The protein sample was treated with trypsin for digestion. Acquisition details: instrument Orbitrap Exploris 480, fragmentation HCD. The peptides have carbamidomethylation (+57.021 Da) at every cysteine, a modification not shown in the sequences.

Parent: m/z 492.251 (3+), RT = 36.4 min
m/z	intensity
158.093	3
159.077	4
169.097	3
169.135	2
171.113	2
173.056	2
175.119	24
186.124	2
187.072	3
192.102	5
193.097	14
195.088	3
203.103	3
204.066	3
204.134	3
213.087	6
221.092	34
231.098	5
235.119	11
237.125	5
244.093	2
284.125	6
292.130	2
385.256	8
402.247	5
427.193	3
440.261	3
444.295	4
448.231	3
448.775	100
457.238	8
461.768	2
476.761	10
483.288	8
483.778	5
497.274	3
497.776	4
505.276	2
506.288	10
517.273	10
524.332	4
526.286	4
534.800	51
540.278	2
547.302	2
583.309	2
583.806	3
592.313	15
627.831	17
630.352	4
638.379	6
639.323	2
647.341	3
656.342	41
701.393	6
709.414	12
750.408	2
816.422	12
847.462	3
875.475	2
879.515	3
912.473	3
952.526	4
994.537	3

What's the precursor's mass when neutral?
1473.731 Da, obtained as 3 × (m/z − 1.00728).

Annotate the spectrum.
158.093 y1-NH3
159.077 int(AD-CO)
171.113 int(GL)
173.056 int(DG)
175.119 y1
187.072 int(AD)
193.097 a2
221.092 b2
244.093 int(GAD)
292.130 b3
385.256 y3
440.261 y8-NH3^2
448.775 y8^2
497.776 y9-NH3^2
506.288 y9^2
524.332 y4-NH3
526.286 y10-NH3^2
534.800 y10^2
583.309 y11-H2O^2
583.806 y11-H2O^2 isotope
592.313 y11^2
627.831 y12^2
638.379 y5-NH3
647.341 y13-H2O^2
656.342 y13^2
709.414 y6-NH3
879.515 y8-NH3
994.537 y9-NH3

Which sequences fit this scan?
YGADGN[Deamidated]GLANRPIR
Match confidence: 99%

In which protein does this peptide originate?
Glutathione hydrolase proenzyme (ggt, Q1LQ68), residues 101 to 114.

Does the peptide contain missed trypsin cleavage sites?
Zero.

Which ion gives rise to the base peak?
The ion at m/z 448.775 is y8^2, corresponding to the last 8 residues (GLANRPIR), charge 2+.

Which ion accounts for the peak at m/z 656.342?
Peak m/z 656.342 -> y13^2: the last 13 residues (GADGNGLANRPIR), charge 2+.